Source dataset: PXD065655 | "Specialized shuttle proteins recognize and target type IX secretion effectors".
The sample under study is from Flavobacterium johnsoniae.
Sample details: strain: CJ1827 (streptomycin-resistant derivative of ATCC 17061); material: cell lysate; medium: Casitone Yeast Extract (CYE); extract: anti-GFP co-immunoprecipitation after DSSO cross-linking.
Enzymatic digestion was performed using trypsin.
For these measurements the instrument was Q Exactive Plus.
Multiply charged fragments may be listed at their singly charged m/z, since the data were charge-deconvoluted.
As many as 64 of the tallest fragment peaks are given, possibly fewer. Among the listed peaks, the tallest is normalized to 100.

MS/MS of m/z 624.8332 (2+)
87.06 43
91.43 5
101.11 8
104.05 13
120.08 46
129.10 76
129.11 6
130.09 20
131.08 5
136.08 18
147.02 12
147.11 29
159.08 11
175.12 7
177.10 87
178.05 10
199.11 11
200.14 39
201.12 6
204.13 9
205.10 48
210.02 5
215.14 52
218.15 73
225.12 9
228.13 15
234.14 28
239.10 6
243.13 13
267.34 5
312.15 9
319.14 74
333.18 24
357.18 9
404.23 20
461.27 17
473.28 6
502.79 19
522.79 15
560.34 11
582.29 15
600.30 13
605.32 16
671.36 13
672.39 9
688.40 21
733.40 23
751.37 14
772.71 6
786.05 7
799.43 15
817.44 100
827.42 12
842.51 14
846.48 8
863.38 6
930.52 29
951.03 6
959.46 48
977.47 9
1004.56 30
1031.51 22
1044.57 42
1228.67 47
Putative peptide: GFNIEQVKDAK
Confidence: near certain
Runners-up: none
Mods: none
Molecular formula: C55H89N15O18
Theoretical neutral mass: 1247.6510 Da
Error: +0.7 ppm
Share of listed intensity explained: 66%
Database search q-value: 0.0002
Precursor neutral mass: 1247.652 Da
Peak labels:
y1: 147.11
y2: 218.15
y3: 333.18
y4: 461.27
y5: 560.34
y6: 688.40
y7: 817.44
y8: 930.52
y9: 1044.57
y9^2+: 522.79
b2: 205.10
b3: 319.14
b9: 1031.51
y1-18: 129.10
y1-17: 130.09
y2-18: 200.14
y2-17: 201.12
y6-17: 671.36
y7-18: 799.43
a2: 177.10
int. IE-28: 215.14
int. IE-18: 225.12
int. NI: 228.13
int. IE: 243.13
int. NIE: 357.18
N immonium: 87.06
K immonium: 101.11
F immonium: 120.08